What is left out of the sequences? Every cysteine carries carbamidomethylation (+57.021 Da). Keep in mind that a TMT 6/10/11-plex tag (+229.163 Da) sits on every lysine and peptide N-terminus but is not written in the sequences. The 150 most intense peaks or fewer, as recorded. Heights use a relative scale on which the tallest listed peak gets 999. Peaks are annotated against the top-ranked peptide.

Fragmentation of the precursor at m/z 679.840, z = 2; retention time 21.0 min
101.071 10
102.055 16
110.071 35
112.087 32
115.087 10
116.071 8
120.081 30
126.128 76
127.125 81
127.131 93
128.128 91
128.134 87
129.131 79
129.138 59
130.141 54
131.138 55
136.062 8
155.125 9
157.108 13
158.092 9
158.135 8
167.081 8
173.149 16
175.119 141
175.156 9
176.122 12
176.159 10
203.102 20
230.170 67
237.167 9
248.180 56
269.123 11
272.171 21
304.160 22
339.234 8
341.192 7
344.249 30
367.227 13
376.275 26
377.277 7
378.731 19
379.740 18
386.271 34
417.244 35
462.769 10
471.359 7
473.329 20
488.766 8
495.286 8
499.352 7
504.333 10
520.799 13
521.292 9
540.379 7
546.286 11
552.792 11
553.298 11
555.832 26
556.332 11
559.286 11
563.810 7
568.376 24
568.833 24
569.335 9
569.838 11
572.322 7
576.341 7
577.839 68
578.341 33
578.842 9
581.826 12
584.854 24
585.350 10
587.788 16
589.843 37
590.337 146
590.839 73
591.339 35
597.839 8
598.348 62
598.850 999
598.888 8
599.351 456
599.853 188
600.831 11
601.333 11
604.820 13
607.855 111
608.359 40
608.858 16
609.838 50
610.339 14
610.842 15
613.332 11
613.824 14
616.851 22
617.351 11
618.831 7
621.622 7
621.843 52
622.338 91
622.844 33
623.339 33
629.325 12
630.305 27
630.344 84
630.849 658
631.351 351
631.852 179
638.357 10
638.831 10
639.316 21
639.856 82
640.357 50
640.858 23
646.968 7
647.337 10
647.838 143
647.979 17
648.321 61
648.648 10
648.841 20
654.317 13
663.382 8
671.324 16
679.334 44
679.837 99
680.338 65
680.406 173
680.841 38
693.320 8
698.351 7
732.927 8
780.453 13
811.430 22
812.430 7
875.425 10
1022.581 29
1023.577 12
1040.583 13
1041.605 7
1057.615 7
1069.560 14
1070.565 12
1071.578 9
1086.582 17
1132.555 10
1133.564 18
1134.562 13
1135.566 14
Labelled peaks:
  175.119 y(1)
  304.160 y(2)
  417.244 y(3)
  546.286 y(4)
  693.320 y(5)
  386.271 b(1)
  499.352 b(2)
  157.108 y(1)-H2O
  158.092 y(1)-NH3
  629.325 y(5)-CH4SO
  875.425 y(7)-H3PO4
  568.376 b(3)-H3PO4
  1086.582 b(7)-H3PO4
  471.359 a(2)
  638.357 a(3)
  630.849 precursor-H3PO4++
  647.838 precursor-CH4SO++
  671.324 precursor-NH3++
  679.837 precursor++
  102.055 imm. E
  112.087 imm. R-NH3
  230.170 intact tag
  126.128 reporter ion
  127.125 reporter ion
  127.131 reporter ion
  128.128 reporter ion
  128.134 reporter ion
  129.131 reporter ion
  129.138 reporter ion
  130.141 reporter ion
  131.138 reporter ion
  176.122 y(1) 13C
  631.351 precursor-H3PO4++ 13C
  631.852 precursor-H3PO4++ 13C2
  680.338 precursor++ 13C
  680.841 precursor++ 13C2
Best hit: RLS[+79.9663]M[+15.9949]EIER
Estimated probability: 99%
Modifications: phosphorylation on S3 and oxidation on M4
Molecular formula: C50[13C]4H97N15[15N]O20PS
Matched intensity: 39%
Backbone bonds with an ion: 7 of 7
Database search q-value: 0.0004
Taxon: Danio rerio
Order taken from the database: none

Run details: Sample organism: Danio rerio. Sample details: material: liver; extract: IMAC phosphopeptide enrichment; tmt mix: wild type and elovl6 knockout livers. Digestion was done with trypsin. Mass spectrometer: Q Exactive Plus. Fragmentation method: HCD.